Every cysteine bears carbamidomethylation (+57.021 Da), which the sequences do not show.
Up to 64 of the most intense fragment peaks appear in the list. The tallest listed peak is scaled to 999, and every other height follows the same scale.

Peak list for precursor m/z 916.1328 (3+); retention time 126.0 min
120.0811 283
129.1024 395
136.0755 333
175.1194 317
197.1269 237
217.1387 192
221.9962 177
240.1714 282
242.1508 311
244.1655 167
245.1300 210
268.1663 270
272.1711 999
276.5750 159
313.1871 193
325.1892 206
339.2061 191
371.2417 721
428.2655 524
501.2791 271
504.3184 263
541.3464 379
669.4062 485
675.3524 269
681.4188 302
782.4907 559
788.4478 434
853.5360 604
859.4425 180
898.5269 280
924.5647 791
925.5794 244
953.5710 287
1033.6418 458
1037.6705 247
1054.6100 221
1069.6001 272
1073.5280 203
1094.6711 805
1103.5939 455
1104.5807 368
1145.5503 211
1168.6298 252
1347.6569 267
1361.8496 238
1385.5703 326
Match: LADDM(ox)LETMYDAPGIGLAAIQIGVPR (50%); alternatively LADDMLETM(ox)YDAPGIGLAAIQIGVPR (40%)
Measured neutral mass: 2745.377 Da
Peak identities, assuming the first:
120.0811 283 n/a
129.1024 395 n/a
136.0755 333 Y immonium
175.1194 317 y1
197.1269 237 int. VP
217.1387 192 n/a
221.9962 177 n/a
240.1714 282 n/a
242.1508 311 int. IQ
244.1655 167 n/a
245.1300 210 n/a
268.1663 270 int. PGI
272.1711 999 y2
276.5750 159 n/a
313.1871 193 int. AIQ
325.1892 206 int. PGIG
339.2061 191 int. APGI
371.2417 721 y3
428.2655 524 y4
501.2791 271 n/a
504.3184 263 n/a
541.3464 379 y5
669.4062 485 y6
675.3524 269 n/a
681.4188 302 y14++
782.4907 559 y7
788.4478 434 n/a
853.5360 604 y8
859.4425 180 n/a
898.5269 280 n/a
924.5647 791 y9
925.5794 244 n/a
953.5710 287 n/a
1033.6418 458 n/a
1037.6705 247 n/a
1054.6100 221 n/a
1069.6001 272 n/a
1073.5280 203 n/a
1094.6711 805 y11
1103.5939 455 n/a
1104.5807 368 n/a
1145.5503 211 n/a
1168.6298 252 n/a
1347.6569 267 n/a
1361.8496 238 n/a
1385.5703 326 b12

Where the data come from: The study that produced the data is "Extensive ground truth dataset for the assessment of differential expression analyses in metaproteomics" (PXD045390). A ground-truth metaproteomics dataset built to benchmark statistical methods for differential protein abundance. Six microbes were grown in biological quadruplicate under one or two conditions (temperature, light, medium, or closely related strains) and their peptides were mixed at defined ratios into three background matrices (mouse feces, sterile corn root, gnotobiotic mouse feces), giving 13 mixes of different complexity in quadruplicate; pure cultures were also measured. The peptides result from digestion with trypsin. Instrument: Orbitrap Exploris 480, HCD.